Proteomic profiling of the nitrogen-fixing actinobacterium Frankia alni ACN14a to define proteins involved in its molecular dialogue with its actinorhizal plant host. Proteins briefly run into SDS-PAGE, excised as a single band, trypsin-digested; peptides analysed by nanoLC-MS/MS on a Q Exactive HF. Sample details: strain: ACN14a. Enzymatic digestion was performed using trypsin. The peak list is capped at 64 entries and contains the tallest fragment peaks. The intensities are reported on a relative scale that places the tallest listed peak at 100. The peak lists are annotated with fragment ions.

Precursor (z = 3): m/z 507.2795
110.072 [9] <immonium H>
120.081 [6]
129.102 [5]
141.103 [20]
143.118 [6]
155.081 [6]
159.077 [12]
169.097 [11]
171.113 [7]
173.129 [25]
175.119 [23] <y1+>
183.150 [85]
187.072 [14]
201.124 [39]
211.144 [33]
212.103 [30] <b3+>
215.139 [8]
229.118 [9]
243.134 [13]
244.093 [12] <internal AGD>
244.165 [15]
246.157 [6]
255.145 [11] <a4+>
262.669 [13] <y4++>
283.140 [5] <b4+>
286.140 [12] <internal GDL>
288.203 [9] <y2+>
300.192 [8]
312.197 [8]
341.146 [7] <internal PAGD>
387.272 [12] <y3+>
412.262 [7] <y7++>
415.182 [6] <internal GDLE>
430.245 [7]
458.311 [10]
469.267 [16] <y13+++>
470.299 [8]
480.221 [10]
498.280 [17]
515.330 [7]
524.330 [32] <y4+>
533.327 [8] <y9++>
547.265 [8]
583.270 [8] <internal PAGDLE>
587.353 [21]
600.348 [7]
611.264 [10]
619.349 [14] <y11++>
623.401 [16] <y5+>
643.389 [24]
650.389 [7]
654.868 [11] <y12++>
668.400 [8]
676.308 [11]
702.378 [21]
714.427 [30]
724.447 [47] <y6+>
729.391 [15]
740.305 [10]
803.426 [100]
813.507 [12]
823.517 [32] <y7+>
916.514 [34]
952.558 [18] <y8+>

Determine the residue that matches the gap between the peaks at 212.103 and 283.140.
The gap is 71.037, which matches alanine (A), residue mass 71.037.

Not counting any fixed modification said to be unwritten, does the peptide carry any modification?
Negative.

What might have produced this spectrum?
GGPAGDLEVTVHVLR (99%)
Probable second peptide in the scan: SLVAGAGGLLR [z=2] - b2+ 201.124, b3+ 300.192, y4+ 458.311, y5+ 515.330, y7+ 643.389, y8+ 714.427